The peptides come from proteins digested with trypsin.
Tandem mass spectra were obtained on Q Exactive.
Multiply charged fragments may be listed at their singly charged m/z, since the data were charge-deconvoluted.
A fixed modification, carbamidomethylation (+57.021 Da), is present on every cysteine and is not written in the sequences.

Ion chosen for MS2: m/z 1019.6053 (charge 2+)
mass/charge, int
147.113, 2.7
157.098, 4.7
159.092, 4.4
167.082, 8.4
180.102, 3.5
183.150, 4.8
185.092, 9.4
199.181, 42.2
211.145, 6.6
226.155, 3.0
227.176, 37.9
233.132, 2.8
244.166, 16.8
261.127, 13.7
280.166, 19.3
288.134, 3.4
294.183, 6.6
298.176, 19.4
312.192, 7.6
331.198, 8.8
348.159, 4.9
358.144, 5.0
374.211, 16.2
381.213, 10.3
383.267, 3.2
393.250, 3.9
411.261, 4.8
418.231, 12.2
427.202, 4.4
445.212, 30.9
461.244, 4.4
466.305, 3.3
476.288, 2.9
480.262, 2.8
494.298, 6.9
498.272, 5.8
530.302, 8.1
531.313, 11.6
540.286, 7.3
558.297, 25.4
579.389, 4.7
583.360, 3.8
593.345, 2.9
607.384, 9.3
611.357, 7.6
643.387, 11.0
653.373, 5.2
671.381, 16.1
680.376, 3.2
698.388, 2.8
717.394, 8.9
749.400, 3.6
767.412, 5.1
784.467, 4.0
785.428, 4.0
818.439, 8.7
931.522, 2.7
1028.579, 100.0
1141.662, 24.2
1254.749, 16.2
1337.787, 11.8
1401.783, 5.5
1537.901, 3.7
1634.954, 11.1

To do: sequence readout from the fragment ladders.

The neutral mass of the precursor (m/z 1019.6053, 2+) is 2037.196 Da.

y series, C-terminal residue first, counted from water plus a proton (19.018):
y1 147.113: +128.095 = K
y2 244.166: +97.053 = P
y3 331.198: +87.032 = S
y4 418.231: +87.033 = S
y5 531.313: +113.082 = L/I
y6 717.394: +186.081 = W
y7 818.439: +101.045 = T
y8 931.522: +113.083 = L/I
y9 1028.579: +97.057 = P
y10 1141.662: +113.083 = L/I
y11 1254.749: +113.087 = L/I
y12 1401.783: +147.034 = M(+15.99)
MH+ exceeds the last y ion by 636.42, corresponding to a gap, left open

The b ions, taken from the N-terminus, build up from a proton (1.007):
b2 227.176: +226.169 = tentatively L/I + L/I
b? 784.467: +557.291 = a gap, left open

Joining the ladders at b 227.176 and y 1401.783: 410.25 = a gap, left open

Combined: {226.169}{410.25}M(ox)LLPLTWLSSPK. These steps give only the mass of each gap. Mass does not tell L from I, so L stands for either.

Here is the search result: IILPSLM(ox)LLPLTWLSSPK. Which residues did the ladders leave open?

Gap 226.169 -> II (226.168)
Gap 410.25 -> LPSL (410.253)
The whole peptide comes to 2037.195 Da, against 2037.196 measured.

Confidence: 99%
Marked peaks: [(147.11, "y1"), (157.10, "int PS-CO"), (159.09, "Imm-W"), (167.08, "int PS-H2O"), (183.15, "int LP-CO"), (185.09, "int PS"), (199.18, "a2"), (211.15, "int LP"), (226.16, "y2-H2O"), (227.18, "b2"), (233.13, "int LM(ox)-CO"), (244.17, "y2"), (261.13, "int LM(ox)"), (280.17, "int LPS-H2O"), (288.13, "int TW"), (294.18, "int PLT-H2O"), (298.18, "int LPS"), (312.19, "int PLT"), (331.20, "y3"), (348.16, "int SLM(ox)"), (374.21, "int LM(ox)L"), (411.26, "int ILPS"), (418.23, "y4"), (445.21, "int PSLM(ox)"), (461.24, "int SLM(ox)L"), (498.27, "int PLTW"), (531.31, "y5"), (558.30, "int PSLM(ox)L"), (611.36, "int PLTWL"), (671.38, "int PSLM(ox)LL"), (698.39, "int PLTWLS"), (717.39, "y6"), (784.47, "b7"), (818.44, "y7"), (931.52, "y8"), (1028.58, "y9"), (1141.66, "y10"), (1254.75, "y11"), (1337.79, "y12-CH4SO"), (1401.78, "y12"), (1537.90, "y14-CH4SO"), (1634.95, "y15-CH4SO")]